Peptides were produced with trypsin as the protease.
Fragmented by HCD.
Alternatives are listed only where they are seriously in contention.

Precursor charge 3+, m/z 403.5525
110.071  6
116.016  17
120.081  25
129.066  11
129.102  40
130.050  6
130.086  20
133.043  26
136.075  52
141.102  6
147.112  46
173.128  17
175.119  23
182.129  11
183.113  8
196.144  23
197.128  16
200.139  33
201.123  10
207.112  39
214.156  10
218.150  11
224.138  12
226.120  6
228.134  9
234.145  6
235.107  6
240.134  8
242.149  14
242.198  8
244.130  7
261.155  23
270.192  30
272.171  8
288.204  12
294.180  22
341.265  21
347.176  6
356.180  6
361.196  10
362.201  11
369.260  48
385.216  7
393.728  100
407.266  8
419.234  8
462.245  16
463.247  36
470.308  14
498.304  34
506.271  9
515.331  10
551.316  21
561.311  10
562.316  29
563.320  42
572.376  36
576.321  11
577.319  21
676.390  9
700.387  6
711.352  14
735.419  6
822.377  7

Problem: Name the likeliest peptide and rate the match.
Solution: RLVEC[Carbamidomethyl]GSLFK (99%)

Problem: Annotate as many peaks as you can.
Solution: 120.081 immonium F | 129.102 y1-H2O | 130.086 y1-NH3 | 133.043 immonium C(cam) | 147.112 y1 | 242.198 a2 | 270.192 b2 | 294.180 y2 | 341.265 a3 | 347.176 y6-H2O^2 | 356.180 y6^2 | 369.260 b3 | 407.266 y3 | 470.308 a4 | 498.304 b4 | 551.316 y5 | 711.352 y6 | 822.377 y7-H2O